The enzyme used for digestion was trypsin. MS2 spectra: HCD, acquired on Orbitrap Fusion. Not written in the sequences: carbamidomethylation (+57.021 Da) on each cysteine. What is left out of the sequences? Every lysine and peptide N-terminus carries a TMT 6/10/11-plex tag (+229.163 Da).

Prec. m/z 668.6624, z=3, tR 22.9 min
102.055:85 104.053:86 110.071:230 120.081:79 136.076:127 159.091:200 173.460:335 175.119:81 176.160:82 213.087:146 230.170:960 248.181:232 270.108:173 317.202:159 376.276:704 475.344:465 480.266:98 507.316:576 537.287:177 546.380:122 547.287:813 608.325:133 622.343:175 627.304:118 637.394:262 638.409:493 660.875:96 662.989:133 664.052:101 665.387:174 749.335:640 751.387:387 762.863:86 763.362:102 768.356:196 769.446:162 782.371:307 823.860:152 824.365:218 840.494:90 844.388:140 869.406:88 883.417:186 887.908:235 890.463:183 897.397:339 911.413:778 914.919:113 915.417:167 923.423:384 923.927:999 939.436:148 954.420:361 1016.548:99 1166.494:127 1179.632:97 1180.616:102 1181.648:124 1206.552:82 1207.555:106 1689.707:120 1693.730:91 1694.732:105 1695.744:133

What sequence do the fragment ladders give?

Converting the precursor at m/z 668.6624 (3+) to neutral mass gives 2002.965 Da.

Take water plus a proton (19.018) as the start and read the y series from the C-terminus:
y1 376.276: +357.258 = K(+229.16)
y2 507.316: +131.040 = M
y3 622.343: +115.027 = D
y4 751.387: +129.044 = E
Last y ion to MH+: 1252.59 = a gap, left open

b ions: N-terminus first, starting mass one proton (1.007):
b1 317.202: +316.195 = S with the terminal +229.16
b2 480.266: +163.064 = Y
b3 537.287: +57.021 = G
b5 782.371: +245.084 = possibly M + N
b6 911.413: +129.042 = E

Between the cleavages of b 911.413 and y 751.387, by the precursor mass: 342.18 = possibly R + W

Sequence with mass gaps: SYG{245.084}E{342.18}EDMK.

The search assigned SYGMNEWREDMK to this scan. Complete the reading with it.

Gap 245.084 -> MN (245.083)
Gap 342.18 -> WR (342.180)
The peptide's calculated mass is 2002.965 Da.

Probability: 0.99
Peaks accounted for: 376.276 is y1, 507.316 is y2, 622.343 is y3, 751.387 is y4, 547.287 is y6^2, 762.863 is y10^2, 844.388 is y11^2, 317.202 is b1, 480.266 is b2, 537.287 is b3, 782.371 is b5, 911.413 is b6, 627.304 is b8^2, 749.335 is b10^2, 890.463 is y5-NH3, 883.417 is a6, 662.989 is parent-NH3^3, 102.055 is Imm-E, 104.053 is Imm-M, 136.076 is Imm-Y, 159.091 is Imm-W, 230.170 is cleaved tag, 763.362 is y10^2+i
Likely co-fragmented peptide: TYGGCEGPDAMYVK (3+, m/z 669.33): 475.344 is y2, 608.325 is b4, 638.409 is y3, 768.356 is b5, 769.446 is y4, 897.397 is b6, 954.420 is b7, 1166.494 is b9